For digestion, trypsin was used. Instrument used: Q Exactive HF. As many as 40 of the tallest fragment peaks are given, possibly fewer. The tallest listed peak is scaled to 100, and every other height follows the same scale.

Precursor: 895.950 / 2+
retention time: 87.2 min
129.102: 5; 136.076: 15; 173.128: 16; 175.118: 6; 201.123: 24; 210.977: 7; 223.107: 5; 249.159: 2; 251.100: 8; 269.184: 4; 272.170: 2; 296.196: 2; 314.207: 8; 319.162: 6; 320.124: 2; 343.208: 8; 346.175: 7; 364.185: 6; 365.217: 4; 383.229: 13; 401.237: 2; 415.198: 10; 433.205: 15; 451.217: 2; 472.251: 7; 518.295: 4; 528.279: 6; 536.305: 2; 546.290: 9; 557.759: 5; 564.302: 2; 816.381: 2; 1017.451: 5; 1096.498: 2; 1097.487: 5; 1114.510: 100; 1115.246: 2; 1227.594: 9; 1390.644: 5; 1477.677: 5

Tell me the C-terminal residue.
R (arginine).

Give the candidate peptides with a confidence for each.
SLLSYIPSNNTEEAPR 99%

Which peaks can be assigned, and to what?
y10 (1114.510), b2 (201.123), a2 (173.128), Y immonium (136.076), b4-H2O (383.229), b5-H2O (546.290), y11 (1227.594), y3 (343.208), b3 (314.207), int. SY (251.100), int. LSY-H2O (346.175), y4 (472.251), int. LSY (364.185), y1 (175.118), y10-NH3 (1097.487), y13 (1477.677), y10²⁺ (557.759), int. SY-CO (223.107), y12 (1390.644), y9 (1017.451), y10-H2O (1096.498), a5 (536.305), b3-H2O (296.196), y2 (272.170), b5 (564.302), b4 (401.237), y7 (816.381)